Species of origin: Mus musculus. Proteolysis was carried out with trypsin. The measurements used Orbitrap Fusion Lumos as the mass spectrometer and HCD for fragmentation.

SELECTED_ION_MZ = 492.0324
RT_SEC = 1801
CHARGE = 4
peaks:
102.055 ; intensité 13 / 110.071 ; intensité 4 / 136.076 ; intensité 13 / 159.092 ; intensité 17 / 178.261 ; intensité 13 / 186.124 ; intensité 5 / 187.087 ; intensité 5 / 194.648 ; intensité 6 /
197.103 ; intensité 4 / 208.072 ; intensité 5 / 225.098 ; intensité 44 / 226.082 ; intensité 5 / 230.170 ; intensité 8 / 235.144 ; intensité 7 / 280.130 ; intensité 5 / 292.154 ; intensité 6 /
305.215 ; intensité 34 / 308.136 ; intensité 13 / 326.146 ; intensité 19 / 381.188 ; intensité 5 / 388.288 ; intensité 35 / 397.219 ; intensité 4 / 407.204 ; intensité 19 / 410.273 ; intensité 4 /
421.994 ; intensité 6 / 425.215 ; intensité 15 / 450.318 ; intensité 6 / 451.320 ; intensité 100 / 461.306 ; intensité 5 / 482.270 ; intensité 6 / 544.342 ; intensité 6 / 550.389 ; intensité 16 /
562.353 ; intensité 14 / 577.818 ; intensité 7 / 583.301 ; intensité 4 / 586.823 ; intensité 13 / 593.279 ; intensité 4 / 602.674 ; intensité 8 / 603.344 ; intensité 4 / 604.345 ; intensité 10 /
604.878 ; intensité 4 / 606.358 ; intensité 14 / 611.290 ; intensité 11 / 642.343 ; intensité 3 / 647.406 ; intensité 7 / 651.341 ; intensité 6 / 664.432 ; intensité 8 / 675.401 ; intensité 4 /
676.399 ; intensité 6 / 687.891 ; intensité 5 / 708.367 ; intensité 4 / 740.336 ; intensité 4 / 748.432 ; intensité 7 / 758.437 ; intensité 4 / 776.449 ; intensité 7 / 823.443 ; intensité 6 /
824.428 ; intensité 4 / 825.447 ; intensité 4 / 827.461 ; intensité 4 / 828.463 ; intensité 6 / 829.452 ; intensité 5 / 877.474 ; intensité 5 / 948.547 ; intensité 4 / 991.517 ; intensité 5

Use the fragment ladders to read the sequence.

Since the precursor at m/z 492.0324 has charge 4+, its neutral mass is 1964.100 Da.

y series, C-terminal residue first, counted from water plus a proton (19.018):
y1 451.320: +432.302 = K(+304.21)
y2 550.389: +99.069 = V
y3 664.432: +114.043 = N
Remaining mass between the last y ion and MH+: 1300.68 = a gap (residues unknown)

We read the b series from the N-terminus, starting from a proton (1.007):
b2 225.098: +224.091 = a mass that would fit H + S
b3 326.146: +101.048 = T
b4 425.215: +99.069 = V
b5 611.290: +186.075 = W
b6 740.336: +129.046 = E

From b 740.336, y 664.432 and the neutral mass: 561.35 = a mass that would fit E + K(+304.21)

So far the sequence reads [224.091]TVWE[561.35]NVK[+304.2071], with masses in place of the unread parts.

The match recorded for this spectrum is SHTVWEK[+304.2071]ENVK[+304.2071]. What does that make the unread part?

224.091 Da is SH, whose residues add up to 224.091.
561.35 Da is K[+304.2071]E, whose residues add up to 561.345.
The peptide's calculated mass is 1964.098 Da.

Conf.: 99%
Assigned peaks: 451.320 y1 | 225.098 b2 | 305.215 intact tag | 407.204 b4-18 | 326.146 b3 | 159.092 imm. W | 550.389 y2 | 425.215 b4 | 562.353 int. EK[+304.2071] | 102.055 imm. E | 586.823 b7^2+ | 308.136 b3-18 | 611.290 b5 | 664.432 y3 | 647.406 y3-17 | 776.449 y4-17 | 577.818 b7-18^2+ | 748.432 int. WEK[+304.2071] | 651.341 b8^2+ | 676.399 int. K[+304.2071]EN | 544.342 int. EK[+304.2071]-18 | 877.474 int. WEK[+304.2071]E | 708.367 b9^2+ | 740.336 b6 | 397.219 a4 | 197.103 a2 | 583.301 a5 | 593.279 b5-18 | 604.878 y5-17^2+ | 110.071 imm. H | 642.343 b8-18^2+